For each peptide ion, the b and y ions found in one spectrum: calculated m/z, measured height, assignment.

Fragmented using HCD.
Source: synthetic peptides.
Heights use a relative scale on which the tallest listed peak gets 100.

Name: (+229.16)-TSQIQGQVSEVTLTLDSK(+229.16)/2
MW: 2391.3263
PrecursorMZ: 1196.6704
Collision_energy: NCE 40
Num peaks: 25
331.218 21 b1
376.276 26 y1
418.250 28 b2
463.308 100 y2
546.308 90 b3
578.335 22 y3
659.393 43 b4
691.419 17 y4
787.451 39 b5
792.466 27 y5
844.473 19 b6
905.551 13 y6
972.531 43 b7
1006.598 19 y7
1071.600 20 b8
1105.667 9 y8
1158.632 9 b9
1234.709 5 y9
1287.674 17 b10
1321.741 14 y10
1386.743 8 b11
1420.810 6 y11
1487.790 4 b12
1605.890 5 y13
1733.948 2 y14

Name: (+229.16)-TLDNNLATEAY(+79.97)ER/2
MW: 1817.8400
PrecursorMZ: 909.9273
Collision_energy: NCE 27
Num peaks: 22
175.119 34 y1
304.162 4 y2
331.218 17 b1
444.302 19 b2
547.191 10 y3
559.329 100 b3
618.228 30 y4
673.372 11 b4
787.415 12 b5
848.319 19 y6
900.499 31 b6
919.356 25 y7
971.536 30 b7
1032.440 6 y8
1072.584 8 b8
1146.483 7 y9
1201.626 19 b9
1260.526 54 y10
1272.663 8 b10
1375.553 13 y11
1488.637 15 y12
1644.736 6 b12

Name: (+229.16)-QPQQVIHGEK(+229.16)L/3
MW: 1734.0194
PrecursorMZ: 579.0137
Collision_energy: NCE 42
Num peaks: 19
132.102 1 y1
358.229 100 b1
406.745 34 y5^2
455.282 5 b2
463.287 1 y6^2
489.360 29 y2
530.809 3 b7^2
559.319 2 b8^2
583.340 55 b3
618.402 15 y3
623.841 2 b9^2
675.424 96 y4
689.406 5 y10^2
711.399 78 b4
810.467 41 b5
812.483 51 y5
923.551 16 b6
925.567 12 y6
1024.635 3 y7

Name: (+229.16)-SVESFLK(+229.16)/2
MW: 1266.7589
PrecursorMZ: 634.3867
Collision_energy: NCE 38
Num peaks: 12
317.202 80 b1
376.276 100 y1
416.271 52 b2
489.360 44 y2
545.313 76 b3
632.345 47 b4
636.428 34 y3
723.460 57 y4
779.414 40 b5
852.503 45 y5
892.498 28 b6
951.571 16 y6

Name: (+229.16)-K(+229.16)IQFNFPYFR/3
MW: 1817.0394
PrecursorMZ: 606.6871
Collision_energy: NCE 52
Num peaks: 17
175.119 92 y1
294.218 44 b1^2
322.187 15 y2
350.760 37 b2^2
414.789 100 b3^2
485.251 6 y3
488.323 39 b4^2
545.345 65 b5^2
582.303 34 y4
587.428 29 b1
700.512 10 b2
729.372 13 y5
828.571 9 b3
843.415 8 y6
990.483 4 y7
1089.682 6 b5
1118.542 4 y8

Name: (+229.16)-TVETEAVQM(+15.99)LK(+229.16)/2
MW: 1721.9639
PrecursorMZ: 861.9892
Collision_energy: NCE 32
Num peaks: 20
331.218 73 b1
376.276 97 y1
430.286 55 b2
489.360 48 y2
559.329 79 b3
636.395 16 y3
660.377 34 b4
764.454 26 y4
789.419 84 b5
860.456 100 b6
863.522 13 y5
934.559 15 y6
959.525 87 b7
1063.602 7 y7
1087.583 53 b8
1164.650 15 y8
1234.619 11 b9
1293.692 10 y9
1347.703 8 b10
1392.761 8 y10

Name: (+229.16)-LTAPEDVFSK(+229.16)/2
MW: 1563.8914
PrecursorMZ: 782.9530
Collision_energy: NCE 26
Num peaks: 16
343.254 66 b1
376.276 12 y1
444.302 36 b2
463.308 14 y2
515.339 100 b3
610.376 16 y3
709.445 78 y4
741.434 10 b5
824.472 10 y5
856.461 81 b6
955.530 12 b7
1050.567 80 y7
1102.598 9 b8
1121.604 22 y8
1189.630 8 b9
1222.652 43 y9

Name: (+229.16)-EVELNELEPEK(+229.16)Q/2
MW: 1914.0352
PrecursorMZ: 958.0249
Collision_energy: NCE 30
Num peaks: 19
359.213 36 b1
458.281 23 b2
504.334 25 y2
587.324 47 b3
633.377 3 y3
700.408 24 b4
730.430 100 y4
814.451 14 b5
859.472 20 y5
884.990 3 b11^2
943.493 26 b6
972.556 14 y6
1056.578 16 b7
1101.599 6 y7
1185.620 30 b8
1215.642 8 y8
1328.726 5 y9
1411.715 3 b10
1457.769 3 y10

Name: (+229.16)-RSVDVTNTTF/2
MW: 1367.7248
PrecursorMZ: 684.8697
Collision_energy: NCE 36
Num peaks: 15
166.086 37 y1
267.134 40 y2
386.271 8 b1
393.737 16 b5^2
444.261 30 b6^2
473.303 5 b2
501.283 100 b7^2
551.806 33 b8^2
572.372 5 b3
602.330 16 b9^2
687.399 98 b4
786.467 29 b5
887.515 29 b6
1001.558 65 b7
1102.605 10 b8

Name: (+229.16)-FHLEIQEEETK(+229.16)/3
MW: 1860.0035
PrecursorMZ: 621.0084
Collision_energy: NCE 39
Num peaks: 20
239.165 2 y2^2
257.652 20 b2^2
314.194 24 b3^2
376.276 36 y1
377.239 18 b1
378.716 100 b4^2
435.258 17 b5^2
477.323 47 y2
499.287 10 b6^2
514.298 83 b2
563.808 5 b7^2
606.366 29 y3
627.382 23 b3
735.409 25 y4
756.424 51 b4
864.451 21 y5
869.508 13 b5
992.510 6 y6
997.567 2 b6
1105.594 2 y7

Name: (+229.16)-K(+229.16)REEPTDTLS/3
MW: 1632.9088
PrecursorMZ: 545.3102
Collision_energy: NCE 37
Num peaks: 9
106.050 9 y1
219.134 5 y2
372.268 1 b2^2
436.790 4 b3^2
501.311 11 b4^2
600.361 4 b6^2
657.875 100 b7^2
708.398 28 b8^2
764.940 2 b9^2